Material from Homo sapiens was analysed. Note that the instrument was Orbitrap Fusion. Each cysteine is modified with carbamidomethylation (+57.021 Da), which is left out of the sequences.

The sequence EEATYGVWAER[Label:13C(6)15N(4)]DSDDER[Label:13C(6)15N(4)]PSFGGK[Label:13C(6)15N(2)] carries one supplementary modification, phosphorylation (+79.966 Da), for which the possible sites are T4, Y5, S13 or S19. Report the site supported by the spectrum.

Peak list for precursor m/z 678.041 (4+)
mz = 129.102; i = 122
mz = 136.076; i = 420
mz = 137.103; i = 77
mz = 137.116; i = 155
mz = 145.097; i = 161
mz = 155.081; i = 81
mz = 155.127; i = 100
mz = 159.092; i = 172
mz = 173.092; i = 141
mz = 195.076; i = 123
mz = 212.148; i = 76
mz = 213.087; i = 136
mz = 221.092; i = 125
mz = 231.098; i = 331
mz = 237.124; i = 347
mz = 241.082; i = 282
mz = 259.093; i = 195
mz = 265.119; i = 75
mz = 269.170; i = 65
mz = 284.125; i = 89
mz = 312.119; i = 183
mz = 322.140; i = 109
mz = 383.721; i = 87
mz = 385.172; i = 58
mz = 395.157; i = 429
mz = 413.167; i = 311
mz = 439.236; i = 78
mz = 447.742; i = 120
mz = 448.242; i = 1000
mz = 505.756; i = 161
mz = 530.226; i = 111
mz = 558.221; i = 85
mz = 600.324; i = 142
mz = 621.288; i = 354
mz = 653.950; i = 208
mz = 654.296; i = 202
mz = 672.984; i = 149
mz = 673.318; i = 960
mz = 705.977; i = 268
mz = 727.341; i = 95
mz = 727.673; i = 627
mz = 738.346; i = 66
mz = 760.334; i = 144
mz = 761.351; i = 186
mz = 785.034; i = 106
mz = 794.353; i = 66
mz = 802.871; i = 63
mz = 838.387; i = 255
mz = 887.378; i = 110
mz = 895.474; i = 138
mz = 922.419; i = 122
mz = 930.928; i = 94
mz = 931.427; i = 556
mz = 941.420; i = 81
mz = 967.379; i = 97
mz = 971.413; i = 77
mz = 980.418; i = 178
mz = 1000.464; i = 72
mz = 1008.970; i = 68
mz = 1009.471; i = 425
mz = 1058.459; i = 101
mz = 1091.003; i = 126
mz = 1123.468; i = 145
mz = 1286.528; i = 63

The modification must be on S13, not on S19, to fit y8^2+ at 448.242, y9^2+ at 505.756 and y6 at 600.324. Judged by y16^3+ at 653.950, y18^3+ at 705.977 and y16^2+ at 980.418, the fit is to S13 and not to Y5. Agreement with y16^3+ at 653.950, y18^3+ at 705.977 and y16^2+ at 980.418 is found for S13 but not for T4. Modification site S13, peptide EEATYGVWAER[Label:13C(6)15N(4)]DS[Phospho]DDER[Label:13C(6)15N(4)]PSFGGK[Label:13C(6)15N(2)].

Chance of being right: 99%
Identified fragments:
ion	m/z
imm Y	136.076
y1-H2O	137.116
int(AT-CO)	145.097
int(AT-H2O)	155.081
y1	155.127
imm W	159.092
int(AT)	173.092
y2	212.148
int(YG)	221.092
a2	231.098
int(TY-CO)	237.124
b2-H2O	241.082
b2	259.093
int(TY)	265.119
y3	269.170
b3-H2O	312.119
int(TYG)	322.140
y7^2+	383.721
b4-H2O	413.167
y8-H2O^2+	439.236
y8^2+	448.242
y9^2+	505.756
y6	600.324
y16^3+	653.950
y18^3+	705.977
y13-H3PO4^2+	738.346
y19^3+	760.334
y14-H3PO4^2+	802.871
y15-H3PO4^2+	838.387
y15^2+	887.378
y8	895.474
y16-H3PO4^2+	931.427
y16-H2O^2+	971.413
y16^2+	980.418
y18-H3PO4^2+	1009.471
y18^2+	1058.459
y19-H3PO4^2+	1091.003